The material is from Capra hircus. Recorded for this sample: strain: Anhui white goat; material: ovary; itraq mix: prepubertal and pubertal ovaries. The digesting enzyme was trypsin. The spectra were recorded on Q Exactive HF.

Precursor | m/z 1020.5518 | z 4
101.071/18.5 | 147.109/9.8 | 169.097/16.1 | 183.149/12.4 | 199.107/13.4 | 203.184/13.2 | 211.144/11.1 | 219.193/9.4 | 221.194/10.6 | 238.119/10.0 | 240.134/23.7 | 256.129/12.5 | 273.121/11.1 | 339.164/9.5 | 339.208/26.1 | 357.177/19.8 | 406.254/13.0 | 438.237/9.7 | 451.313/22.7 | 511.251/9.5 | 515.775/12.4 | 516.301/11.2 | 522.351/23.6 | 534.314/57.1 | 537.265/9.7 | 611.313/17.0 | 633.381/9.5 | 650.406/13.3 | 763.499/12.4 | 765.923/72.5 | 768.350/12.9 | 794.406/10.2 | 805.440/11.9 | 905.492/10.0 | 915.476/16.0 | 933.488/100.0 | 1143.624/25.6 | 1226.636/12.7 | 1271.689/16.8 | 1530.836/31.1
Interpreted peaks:
y1: 451.313
y2: 522.351
y3: 650.406
y4: 763.499
y11: 1530.836
y11(2+): 765.923
b1: 406.254
b2: 534.314
b5: 805.440
b6: 933.488
b8: 1143.624
b9: 1271.689
y3-NH3: 633.381
b2-H2O: 516.301
b6-H2O: 915.476
a6: 905.492
int(PA): 169.097
int(PL-CO): 183.149
int(TP): 199.107
int(PL): 211.144
int(PSA-H2O): 238.119
int(PAA): 240.134
int(PSA): 256.129
int(PSAT): 357.177
int(PPTSQ): 511.251
int(PLQSGQ): 611.313
Q immonium: 101.071
Top hit: (+304.21)-TQPSSQPLQSGQVLPSATPTPAAPPTSQQELQAK(+304.21) (prob. 90%)
Modified residues: an iTRAQ 8-plex tag on the N-terminus and an iTRAQ 8-plex tag on K34 | Molecular formula: C163[13C]14H292N48[15N]2O59 | Monoisotopic mass: 4078.1796 Da | Share of listed intensity explained: 80% | Cleavages seen: 11 of 33 | Precursor neutral mass: 4078.178 Da